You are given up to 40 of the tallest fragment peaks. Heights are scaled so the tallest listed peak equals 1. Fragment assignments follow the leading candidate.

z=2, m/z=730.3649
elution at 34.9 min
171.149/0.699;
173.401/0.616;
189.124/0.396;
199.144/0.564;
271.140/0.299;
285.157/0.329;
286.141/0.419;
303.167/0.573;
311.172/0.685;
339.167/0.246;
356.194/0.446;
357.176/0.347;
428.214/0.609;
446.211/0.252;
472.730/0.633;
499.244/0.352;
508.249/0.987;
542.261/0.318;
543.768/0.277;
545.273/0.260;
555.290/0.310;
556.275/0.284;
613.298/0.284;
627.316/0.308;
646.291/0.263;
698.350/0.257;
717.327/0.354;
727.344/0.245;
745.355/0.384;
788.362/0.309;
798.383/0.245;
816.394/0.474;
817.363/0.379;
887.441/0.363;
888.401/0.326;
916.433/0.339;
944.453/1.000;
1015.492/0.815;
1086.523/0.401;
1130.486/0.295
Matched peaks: 189.124 [y2]; 303.167 [y3]; 199.144 [b2]; 545.273 [b6]; 745.355 [b8]; 816.394 [b9]; 944.453 [b11]; 1015.492 [b12]; 1086.523 [b13]; 285.157 [y3-H2O]; 286.141 [y3-NH3]; 356.194 [y4-H2O]; 357.176 [y4-NH3]; 428.214 [y5-NH3]; 556.275 [y7-NH3]; 627.316 [y8-NH3]; 698.350 [y9-NH3]; 727.344 [b8-H2O]; 798.383 [b9-H2O]; 171.149 [a2]; 271.140 [int. AAGA]
Proposed peptide: VVGSMAAEAAGAAANGL
Match confidence: 0.99
Close rivals: none close
PTMs: none
Calculated mass: 1458.7137 Da
Bond coverage: 9 of 16
Protein's organism: Ferrimicrobium acidiphilum
Neutral mass: 1458.715 Da
Specificity: one end was not made by the enzyme

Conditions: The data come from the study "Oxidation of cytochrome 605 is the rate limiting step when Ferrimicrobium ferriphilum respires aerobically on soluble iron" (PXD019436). Species of origin: Ferrimicrobium acidiphilum DSM 19497. Sample conditions: run type: fraction series; strain: DSM 19497; material: cells; fraction: basic reverse phase fraction 09. Enzyme: trypsin. Fragmentation was carried out by HCD, with Orbitrap Fusion as the instrument.